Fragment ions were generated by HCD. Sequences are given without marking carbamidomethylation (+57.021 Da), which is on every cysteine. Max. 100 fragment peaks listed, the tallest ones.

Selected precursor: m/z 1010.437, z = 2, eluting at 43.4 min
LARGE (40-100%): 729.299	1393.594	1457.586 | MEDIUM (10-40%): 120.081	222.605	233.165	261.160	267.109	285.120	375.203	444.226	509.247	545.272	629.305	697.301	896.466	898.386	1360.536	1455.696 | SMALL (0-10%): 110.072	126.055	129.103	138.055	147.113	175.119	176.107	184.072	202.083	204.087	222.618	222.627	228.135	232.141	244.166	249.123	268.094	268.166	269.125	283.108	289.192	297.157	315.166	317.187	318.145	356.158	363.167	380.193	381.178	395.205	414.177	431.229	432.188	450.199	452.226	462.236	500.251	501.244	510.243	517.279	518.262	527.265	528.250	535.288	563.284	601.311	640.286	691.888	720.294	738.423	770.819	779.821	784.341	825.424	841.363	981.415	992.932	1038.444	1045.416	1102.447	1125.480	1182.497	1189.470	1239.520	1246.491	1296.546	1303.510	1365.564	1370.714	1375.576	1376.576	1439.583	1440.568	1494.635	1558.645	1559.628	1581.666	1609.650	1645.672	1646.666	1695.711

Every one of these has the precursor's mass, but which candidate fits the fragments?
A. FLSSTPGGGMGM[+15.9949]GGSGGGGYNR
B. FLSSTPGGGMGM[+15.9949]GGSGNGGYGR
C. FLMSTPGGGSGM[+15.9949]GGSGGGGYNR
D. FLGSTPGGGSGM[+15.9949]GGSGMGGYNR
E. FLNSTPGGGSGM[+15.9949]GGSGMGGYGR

FLNSTPGGGSGM[+15.9949]GGSGMGGYGR, candidate E. Totals of matched b and y ions: 4 for A, 6 for B, 5 for C, 11 for D and 25 for E.

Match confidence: 0.99
Assignments:
immonium F: 120.08
y1: 175.12
NS-H2O internal: 184.07
NS internal: 202.08
LN internal: 228.14
y2: 232.14
a2: 233.17
b2: 261.16
PGGG internal: 269.13
LNS-H2O internal: 297.16
LNS internal: 315.17
PGGGS internal: 356.16
b3: 375.20
y3: 395.21
b4-H2O: 444.23
y4: 452.23
b4: 462.24
y5: 509.25
a5: 535.29
b5-H2O: 545.27
b5: 563.28
y6: 640.29
y7: 697.30
y17-H2O^2: 720.29
y17^2: 729.30
y18-H2O^2: 770.82
y18^2: 779.82
y8: 784.34
y9: 841.36
y10: 898.39
y12-CH4SO: 1038.44
y11: 1045.42
y12: 1102.45
y13-CH4SO: 1125.48
y14-CH4SO: 1182.50
y13: 1189.47
y15-CH4SO: 1239.52
y14: 1246.49
y16-CH4SO: 1296.55
y15: 1303.51
y16: 1360.54
y17-CH4SO: 1393.59
y17-H2O: 1439.58
y17-NH3: 1440.57
y17: 1457.59
y18-CH4SO: 1494.64
y18: 1558.65
y19-CH4SO: 1581.67
y19: 1645.67
y19 iso1: 1646.67
y20-CH4SO: 1695.71